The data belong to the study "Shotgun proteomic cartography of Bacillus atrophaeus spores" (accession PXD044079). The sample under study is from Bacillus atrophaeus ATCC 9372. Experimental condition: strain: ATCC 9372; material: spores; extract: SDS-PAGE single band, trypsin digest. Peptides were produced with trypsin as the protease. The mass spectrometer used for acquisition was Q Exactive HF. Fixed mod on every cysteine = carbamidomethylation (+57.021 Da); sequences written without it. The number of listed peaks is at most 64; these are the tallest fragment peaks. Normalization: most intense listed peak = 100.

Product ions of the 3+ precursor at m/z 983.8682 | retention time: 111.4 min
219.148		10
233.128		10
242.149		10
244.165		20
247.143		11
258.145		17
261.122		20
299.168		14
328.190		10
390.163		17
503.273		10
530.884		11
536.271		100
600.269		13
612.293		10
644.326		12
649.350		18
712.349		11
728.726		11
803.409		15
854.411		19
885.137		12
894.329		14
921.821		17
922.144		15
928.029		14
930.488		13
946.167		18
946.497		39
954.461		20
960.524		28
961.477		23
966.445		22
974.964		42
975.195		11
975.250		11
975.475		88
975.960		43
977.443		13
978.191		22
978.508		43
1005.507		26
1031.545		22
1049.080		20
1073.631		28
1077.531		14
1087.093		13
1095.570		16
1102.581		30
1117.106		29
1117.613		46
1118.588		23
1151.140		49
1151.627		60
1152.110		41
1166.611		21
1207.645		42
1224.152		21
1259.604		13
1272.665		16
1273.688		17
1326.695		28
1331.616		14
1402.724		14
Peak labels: y4 536.27, y5 649.35, y9 1005.51, y9++ 503.27, y10 1118.59, y17++ 928.03, y20++ 1117.11, y22++ 1224.15, y26+++ 946.17, b3 299.17, b8 854.41, b10 1095.57, b11 1166.61, b15++ 803.41, b22++ 1151.14, b23++ 1207.65, y2-H2O 258.15, y8-H2O 930.49, b6-H2O 600.27, b10-H2O 1077.53, precursor-NH3+++ 978.19, int PYE 390.16, y26+++ iso1 946.50, y20++ iso1 1117.61
Potential peptides: {"IGQGFDVHQLAEGRPLIIGGIEIPYEK": "probable"}
PTMs: none
Chemical formula: C135H213N35O39
Calculated mass: 2948.5760 Da
Precursor error: +2.3 ppm
Explained intensity: 42%
From protein: 2-C-methyl-D-erythritol 2,4-cyclodiphosphate synthase (ispF, A0ABM5M3I9)
Measured neutral mass: 2948.583 Da
Order not fixed by the main ion series: G2-Q3, G4-F5, D6-V7, Q9-L10, E12-P15, G19-E22, P24-K27